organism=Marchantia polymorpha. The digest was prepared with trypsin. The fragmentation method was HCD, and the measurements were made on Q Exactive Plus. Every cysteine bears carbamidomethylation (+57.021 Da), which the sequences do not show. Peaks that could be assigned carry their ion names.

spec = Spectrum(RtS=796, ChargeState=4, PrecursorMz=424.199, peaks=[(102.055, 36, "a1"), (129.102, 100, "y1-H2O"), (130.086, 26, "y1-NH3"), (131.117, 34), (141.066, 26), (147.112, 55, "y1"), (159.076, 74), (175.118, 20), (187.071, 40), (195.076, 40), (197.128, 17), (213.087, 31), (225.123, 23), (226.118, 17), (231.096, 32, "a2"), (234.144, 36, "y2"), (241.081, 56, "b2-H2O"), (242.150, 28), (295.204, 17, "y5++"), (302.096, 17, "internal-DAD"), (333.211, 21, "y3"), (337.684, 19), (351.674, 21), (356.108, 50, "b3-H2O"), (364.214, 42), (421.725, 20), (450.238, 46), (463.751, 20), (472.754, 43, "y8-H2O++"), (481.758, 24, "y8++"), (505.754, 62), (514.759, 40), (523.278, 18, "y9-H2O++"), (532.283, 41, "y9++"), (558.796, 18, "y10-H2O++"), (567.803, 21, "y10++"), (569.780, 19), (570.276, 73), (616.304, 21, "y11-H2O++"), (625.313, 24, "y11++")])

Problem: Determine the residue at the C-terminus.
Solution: Lysine, symbol K.

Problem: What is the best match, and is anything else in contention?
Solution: EEDADATEEDKKVSK
Certainty: near certain, 99%